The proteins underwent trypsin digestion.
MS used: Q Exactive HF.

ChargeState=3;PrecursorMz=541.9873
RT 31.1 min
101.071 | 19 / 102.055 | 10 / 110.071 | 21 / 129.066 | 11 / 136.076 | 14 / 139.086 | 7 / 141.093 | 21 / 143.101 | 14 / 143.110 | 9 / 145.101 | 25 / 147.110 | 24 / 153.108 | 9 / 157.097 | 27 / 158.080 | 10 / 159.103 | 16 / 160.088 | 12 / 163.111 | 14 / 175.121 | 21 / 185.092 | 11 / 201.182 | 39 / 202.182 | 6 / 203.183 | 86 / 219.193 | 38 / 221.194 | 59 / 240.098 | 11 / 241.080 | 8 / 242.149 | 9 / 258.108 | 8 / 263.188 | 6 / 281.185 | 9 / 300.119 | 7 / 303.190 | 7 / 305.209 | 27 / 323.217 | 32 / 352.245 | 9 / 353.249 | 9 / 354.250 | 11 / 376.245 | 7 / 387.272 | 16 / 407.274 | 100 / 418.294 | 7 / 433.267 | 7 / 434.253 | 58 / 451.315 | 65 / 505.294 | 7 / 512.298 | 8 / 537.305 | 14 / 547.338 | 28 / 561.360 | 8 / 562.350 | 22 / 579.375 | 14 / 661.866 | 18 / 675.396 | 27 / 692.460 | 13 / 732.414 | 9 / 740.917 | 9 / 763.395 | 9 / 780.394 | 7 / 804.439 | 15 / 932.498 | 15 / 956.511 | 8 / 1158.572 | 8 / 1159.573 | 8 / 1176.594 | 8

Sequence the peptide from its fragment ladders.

Given a precursor m/z of 541.9873 and a charge of 3+, the neutral mass equals 1622.940 Da.

We read the y series from the C-terminus, starting from water plus a proton (19.018):
y1 451.315: +432.297 = K(+304.21)
y2 579.375: +128.060 = Q
y3 692.460: +113.085 = L/I
The gap from the last y ion to the whole peptide (MH+) is 931.49, which corresponds to a gap, left open

b series (read from the N-terminus; start 1.007, a proton):
b1 434.253: +433.246 = E with the terminal +304.21
b2 547.338: +113.085 = L/I
b3 675.396: +128.058 = Q
b4 804.439: +129.043 = E
b5 932.498: +128.059 = Q
Gap between the last b ion and the whole peptide (MH+, less water): 673.44 = a gap, left open

The assignment is [+304.2054]-ELQEQLQK[+304.2054], and calculation gives its mass as 1622.945 Da. Note that the steps do not separate L from I.

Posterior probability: 99%
Peak annotations: 101.071 [immonium Q], 102.055 [immonium E], 434.253 [b1], 451.315 [y1], 547.338 [b2], 562.350 [y2-17], 579.375 [y2], 675.396 [b3], 692.460 [y3], 804.439 [b4], 932.498 [b5]